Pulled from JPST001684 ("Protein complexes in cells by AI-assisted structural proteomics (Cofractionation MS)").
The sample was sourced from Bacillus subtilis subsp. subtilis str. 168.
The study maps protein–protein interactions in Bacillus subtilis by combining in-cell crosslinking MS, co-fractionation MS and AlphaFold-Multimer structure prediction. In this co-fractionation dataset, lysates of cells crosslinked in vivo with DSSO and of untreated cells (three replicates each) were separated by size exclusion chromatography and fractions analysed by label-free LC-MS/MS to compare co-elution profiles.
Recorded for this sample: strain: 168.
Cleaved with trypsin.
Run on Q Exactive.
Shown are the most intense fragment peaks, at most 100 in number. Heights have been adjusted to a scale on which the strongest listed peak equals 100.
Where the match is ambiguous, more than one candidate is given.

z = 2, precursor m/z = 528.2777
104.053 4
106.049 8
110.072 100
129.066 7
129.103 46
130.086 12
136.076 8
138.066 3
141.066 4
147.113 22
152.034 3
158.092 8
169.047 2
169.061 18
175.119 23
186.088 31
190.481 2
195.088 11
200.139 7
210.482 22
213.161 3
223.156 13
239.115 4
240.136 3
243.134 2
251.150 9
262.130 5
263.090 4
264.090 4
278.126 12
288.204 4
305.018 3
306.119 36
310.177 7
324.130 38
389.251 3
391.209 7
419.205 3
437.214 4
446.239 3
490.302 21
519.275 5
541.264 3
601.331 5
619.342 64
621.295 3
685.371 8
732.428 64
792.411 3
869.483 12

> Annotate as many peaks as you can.
110.072 H immonium | 732.428 y6+ | 619.342 y5+ | 324.130 b3+ | 306.119 b3-H2O+ | 175.119 y1+ | 490.302 y4+ | 169.061 b2-H2O+ | 223.156 internal HL-CO | 869.483 y7+ | 195.088 internal GH | 251.150 internal HL | 158.092 y1-NH3+ | 310.177 y5++ | 601.331 y5-H2O+ | 519.275 precursor-H2O++ | 288.204 y2+ | 437.214 b4+ | 389.251 y3+ | 419.205 b4-H2O+ | 243.134 internal LE

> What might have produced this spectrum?
1. EGHLETTLR, 99%

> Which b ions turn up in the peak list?
b3 and b4.

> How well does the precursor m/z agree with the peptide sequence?
That is an error of +0.1 ppm, since the calculated m/z is 528.2776.

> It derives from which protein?
NAD-dependent malic enzyme 2 (maeA, P45868), residues 26 to 34.

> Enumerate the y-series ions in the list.
y1, y2, y3, y4, y5, y6 and y7.